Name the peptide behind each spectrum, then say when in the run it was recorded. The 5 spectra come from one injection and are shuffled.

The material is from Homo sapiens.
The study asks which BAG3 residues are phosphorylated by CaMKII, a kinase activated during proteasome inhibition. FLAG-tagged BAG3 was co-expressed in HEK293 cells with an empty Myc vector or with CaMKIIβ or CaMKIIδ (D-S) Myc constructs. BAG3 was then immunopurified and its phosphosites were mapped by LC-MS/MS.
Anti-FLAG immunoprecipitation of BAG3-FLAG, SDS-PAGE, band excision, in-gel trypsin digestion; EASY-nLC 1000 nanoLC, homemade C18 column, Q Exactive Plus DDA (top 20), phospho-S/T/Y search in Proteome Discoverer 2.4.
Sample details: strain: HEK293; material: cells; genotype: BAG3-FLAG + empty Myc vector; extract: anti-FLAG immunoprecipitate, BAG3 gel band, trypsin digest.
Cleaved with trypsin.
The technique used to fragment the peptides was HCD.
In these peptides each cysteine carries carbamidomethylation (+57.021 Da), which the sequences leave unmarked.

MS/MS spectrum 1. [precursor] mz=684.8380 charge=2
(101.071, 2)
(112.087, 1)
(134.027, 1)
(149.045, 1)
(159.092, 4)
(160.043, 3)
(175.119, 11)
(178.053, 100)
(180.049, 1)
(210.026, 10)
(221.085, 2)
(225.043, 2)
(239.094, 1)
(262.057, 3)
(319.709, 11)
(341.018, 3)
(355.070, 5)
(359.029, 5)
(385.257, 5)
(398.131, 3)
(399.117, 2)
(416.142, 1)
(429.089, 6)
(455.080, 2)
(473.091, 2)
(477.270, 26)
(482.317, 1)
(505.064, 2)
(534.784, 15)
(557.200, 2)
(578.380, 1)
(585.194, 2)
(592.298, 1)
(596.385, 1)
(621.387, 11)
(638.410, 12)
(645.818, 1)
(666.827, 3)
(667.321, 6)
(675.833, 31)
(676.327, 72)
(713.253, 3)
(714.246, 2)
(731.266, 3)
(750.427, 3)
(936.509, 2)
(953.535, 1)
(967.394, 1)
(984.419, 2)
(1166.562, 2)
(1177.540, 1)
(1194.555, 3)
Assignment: QGDDWEPRPLR [firm, 99%]
Annotation: prec-NH3++ 676.327 | prec-H2O++ 675.833 | y7++ 477.270 | y8++ 534.784 | y5+ 638.410 | y5++ 319.709 | y1+ 175.119 | y5-NH3+ 621.387 | y3+ 385.257 | imm(W) 159.092 | y6-NH3+ 750.427 | b6-H2O+ 713.253 | b6+ 731.266 | b10+ 1194.555 | b4-H2O+ 398.131 | b5-NH3+ 585.194 | y9-NH3+ 1166.562 | b4-NH3+ 399.117 | y7-NH3+ 936.509 | b8+ 984.419 | a1+ 101.071 | b4+ 416.142 | y9++ 592.298 | b10-NH3+ 1177.540 | y7+ 953.535 | b8-NH3+ 967.394 | imm(R-NH3) 112.087
RT: 17.7 min

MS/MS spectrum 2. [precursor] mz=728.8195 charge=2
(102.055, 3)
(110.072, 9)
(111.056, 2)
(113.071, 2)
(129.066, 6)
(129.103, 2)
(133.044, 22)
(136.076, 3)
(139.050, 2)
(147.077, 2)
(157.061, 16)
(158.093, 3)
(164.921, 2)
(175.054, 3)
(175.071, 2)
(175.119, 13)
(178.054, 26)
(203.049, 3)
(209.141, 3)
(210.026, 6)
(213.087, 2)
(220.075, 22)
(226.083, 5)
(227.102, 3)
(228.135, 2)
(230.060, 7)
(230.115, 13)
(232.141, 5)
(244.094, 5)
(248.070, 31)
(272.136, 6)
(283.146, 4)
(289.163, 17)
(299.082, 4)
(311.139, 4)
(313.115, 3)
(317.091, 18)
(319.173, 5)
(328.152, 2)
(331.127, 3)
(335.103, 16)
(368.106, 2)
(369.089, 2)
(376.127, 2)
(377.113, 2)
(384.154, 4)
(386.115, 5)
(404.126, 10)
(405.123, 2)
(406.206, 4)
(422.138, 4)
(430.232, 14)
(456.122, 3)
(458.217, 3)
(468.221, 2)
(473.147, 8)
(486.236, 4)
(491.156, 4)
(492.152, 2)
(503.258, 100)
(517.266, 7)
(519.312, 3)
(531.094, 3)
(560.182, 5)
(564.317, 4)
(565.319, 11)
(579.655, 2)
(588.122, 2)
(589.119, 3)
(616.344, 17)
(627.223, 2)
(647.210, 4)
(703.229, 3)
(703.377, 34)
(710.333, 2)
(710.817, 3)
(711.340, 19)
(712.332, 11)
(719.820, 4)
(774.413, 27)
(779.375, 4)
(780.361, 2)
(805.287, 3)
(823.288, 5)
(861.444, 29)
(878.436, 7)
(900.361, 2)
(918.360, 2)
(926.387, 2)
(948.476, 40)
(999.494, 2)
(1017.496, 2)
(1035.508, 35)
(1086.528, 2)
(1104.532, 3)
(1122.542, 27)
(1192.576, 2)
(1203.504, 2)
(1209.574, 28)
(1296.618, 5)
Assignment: CSSSSSSASLPSSGR [firm, 99%]
Annotation: y5+ 503.258 | y10+ 948.476 | y11+ 1035.508 | y7+ 703.377 | b2+ 248.070 | y9+ 861.444 | y13+ 1209.574 | y8+ 774.413 | y12+ 1122.542 | a2+ 220.075 | a1+ 133.044 | b3-H2O+ 317.091 | y6+ 616.344 | int(SS-H2O) 157.061 | b3+ 335.103 | y1+ 175.119 | b4-H2O+ 404.126 | b2-H2O+ 230.060 | y2+ 232.141 | y3+ 319.173 | y14+ 1296.618 | b9-H2O+ 823.288 | y4+ 406.206 | b4+ 422.138 | y5-NH3+ 486.236 | prec-H2O++ 719.820 | b5-H2O+ 491.156 | y1-NH3+ 158.093 | y12-H2O+ 1104.532 | int(SS) 175.071 | y11-H2O+ 1017.496 | int(SS-CO) 147.077
RT: 10.9 min

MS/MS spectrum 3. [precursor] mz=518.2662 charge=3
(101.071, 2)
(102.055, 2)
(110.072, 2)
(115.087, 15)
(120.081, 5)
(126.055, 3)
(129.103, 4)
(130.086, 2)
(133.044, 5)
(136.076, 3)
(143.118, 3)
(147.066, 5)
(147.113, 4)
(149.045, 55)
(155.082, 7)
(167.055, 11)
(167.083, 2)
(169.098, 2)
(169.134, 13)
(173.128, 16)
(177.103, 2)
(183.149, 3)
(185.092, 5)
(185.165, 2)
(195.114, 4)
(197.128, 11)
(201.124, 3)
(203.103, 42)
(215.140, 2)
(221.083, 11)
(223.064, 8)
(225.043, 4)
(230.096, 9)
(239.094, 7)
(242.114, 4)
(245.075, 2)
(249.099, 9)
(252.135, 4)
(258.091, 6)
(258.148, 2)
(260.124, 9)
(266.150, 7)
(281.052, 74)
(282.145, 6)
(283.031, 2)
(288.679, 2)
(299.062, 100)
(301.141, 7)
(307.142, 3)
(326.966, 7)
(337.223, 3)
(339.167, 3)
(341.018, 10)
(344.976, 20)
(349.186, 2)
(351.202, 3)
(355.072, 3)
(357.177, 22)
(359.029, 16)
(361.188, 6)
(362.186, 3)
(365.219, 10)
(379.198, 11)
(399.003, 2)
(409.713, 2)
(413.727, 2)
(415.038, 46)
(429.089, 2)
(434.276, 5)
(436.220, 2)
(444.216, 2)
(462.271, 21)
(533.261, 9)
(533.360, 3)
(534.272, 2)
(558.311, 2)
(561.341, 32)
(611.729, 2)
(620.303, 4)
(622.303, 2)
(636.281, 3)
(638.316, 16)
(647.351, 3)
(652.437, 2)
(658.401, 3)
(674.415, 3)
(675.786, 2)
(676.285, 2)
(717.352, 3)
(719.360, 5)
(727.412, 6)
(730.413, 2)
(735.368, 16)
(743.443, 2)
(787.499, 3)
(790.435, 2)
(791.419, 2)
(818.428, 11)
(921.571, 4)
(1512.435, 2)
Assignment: VPPAPVPCPPPSPGPS [firm, 99%]
Annotation: y2+ 203.103 | b6+ 561.341 | y4+ 357.177 | b5+ 462.271 | y7+ 638.316 | y8+ 735.368 | a2+ 169.134 | int(PPPS) 379.198 | b2+ 197.128 | b8+ 818.428 | b4+ 365.219 | y3+ 260.124 | int(PPA) 266.150 | int(PPS) 282.145 | y2-H2O+ 185.092 | a5+ 434.276 | imm(C(cam)) 133.044 | int(PGP) 252.135 | y3-H2O+ 242.114 | y7-H2O+ 620.303 | y4-H2O+ 339.167 | y8-H2O+ 717.352 | a4+ 337.223 | int(PCPPPS) 636.281 | int(PAPVPC) 622.303 | int(PPSPG) 436.220 | a8+ 790.435
RT: 21.2 min

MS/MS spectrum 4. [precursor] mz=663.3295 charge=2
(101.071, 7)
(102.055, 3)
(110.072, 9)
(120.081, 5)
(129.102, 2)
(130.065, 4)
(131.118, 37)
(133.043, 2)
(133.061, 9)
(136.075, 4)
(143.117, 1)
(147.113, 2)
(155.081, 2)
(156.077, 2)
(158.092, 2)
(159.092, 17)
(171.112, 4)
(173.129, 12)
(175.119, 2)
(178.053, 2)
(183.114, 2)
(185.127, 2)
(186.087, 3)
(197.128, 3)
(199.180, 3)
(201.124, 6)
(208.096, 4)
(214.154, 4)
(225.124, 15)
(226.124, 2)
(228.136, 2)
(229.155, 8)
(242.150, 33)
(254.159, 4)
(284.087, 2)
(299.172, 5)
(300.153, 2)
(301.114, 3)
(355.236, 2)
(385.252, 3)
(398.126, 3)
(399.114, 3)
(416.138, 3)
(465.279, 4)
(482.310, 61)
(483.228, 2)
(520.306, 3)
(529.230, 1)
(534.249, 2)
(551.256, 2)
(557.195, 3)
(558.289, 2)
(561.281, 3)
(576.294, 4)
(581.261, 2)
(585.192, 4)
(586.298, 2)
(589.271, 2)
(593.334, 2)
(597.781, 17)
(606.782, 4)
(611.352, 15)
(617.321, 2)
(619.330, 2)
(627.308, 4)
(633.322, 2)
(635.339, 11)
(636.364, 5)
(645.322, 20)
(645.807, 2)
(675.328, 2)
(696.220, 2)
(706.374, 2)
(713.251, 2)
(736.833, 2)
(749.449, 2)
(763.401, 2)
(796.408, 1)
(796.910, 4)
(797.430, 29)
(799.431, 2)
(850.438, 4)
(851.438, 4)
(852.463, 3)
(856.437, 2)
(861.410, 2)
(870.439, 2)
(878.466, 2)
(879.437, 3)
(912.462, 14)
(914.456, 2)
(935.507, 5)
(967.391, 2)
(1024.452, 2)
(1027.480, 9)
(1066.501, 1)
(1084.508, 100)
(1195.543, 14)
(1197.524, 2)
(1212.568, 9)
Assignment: IQGDDWEPRPL [firm, 99%]
Annotation: y9+ 1084.508 | y4+ 482.310 | b2+ 242.150 | y6+ 797.430 | b10++ 597.781 | imm(W) 159.092 | y5+ 611.352 | b2-NH3+ 225.124 | y7+ 912.462 | y10-NH3+ 1195.543 | y10+ 1212.568 | y8+ 1027.480 | y2+ 229.155 | imm(Q) 101.071 | b3+ 299.172 | int(PR) 254.159 | y10++ 606.782 | a2+ 214.154 | y4-NH3+ 465.279 | y3+ 385.252 | int(QG) 186.087 | imm(E) 102.055 | int(QGDD) 416.138 | int(QGD) 301.114 | b10-NH3++ 589.271 | y9-NH3++ 534.249 | int(QG-CO) 158.092 | b5+ 529.230 | y9-H2O+ 1066.501
RT: 21.5 min

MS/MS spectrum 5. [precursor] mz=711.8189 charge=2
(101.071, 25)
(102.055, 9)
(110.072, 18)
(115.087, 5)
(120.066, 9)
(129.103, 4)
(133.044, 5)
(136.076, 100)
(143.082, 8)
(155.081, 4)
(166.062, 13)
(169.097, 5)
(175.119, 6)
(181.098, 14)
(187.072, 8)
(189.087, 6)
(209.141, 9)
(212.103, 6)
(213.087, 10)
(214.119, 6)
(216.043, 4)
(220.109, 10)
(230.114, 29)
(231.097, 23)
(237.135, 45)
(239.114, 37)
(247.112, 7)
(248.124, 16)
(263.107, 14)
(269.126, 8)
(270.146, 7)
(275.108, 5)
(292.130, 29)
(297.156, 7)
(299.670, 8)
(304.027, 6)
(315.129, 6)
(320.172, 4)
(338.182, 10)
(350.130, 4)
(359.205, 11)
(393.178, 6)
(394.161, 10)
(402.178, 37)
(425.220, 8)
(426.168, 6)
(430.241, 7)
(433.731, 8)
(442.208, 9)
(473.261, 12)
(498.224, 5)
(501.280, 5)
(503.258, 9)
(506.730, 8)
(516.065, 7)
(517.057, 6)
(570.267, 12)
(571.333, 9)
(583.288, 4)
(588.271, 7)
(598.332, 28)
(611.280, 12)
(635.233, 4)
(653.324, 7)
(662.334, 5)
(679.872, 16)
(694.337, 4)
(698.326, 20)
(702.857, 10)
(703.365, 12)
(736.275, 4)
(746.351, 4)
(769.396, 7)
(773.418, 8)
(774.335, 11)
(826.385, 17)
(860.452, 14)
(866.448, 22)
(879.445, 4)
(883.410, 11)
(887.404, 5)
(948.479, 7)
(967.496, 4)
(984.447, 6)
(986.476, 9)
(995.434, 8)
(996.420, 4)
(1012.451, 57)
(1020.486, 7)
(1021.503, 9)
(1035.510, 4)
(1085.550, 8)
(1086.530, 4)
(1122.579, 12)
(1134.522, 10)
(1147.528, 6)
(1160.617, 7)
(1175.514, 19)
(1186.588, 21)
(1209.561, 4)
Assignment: THYPAQQGEYQT [firm, 99%]
Annotation: imm(Y) 136.076 | b9+ 1012.451 | b2+ 239.114 | b3+ 402.178 | y2-H2O+ 230.114 | imm(Q) 101.071 | y2-NH3+ 231.097 | b6+ 698.326 | b10+ 1175.514 | imm(H) 110.072 | b7+ 826.385 | y2+ 248.124 | b5+ 570.267 | int(PAQQGE) 611.280 | b8+ 883.410 | y3-NH3+ 394.161 | y1-H2O+ 102.055 | b8++ 442.208 | y1+ 120.066 | b9++ 506.730 | int(PAQ) 297.156 | y3-H2O+ 393.178 | int(QGE) 315.129
RT: 11.6 min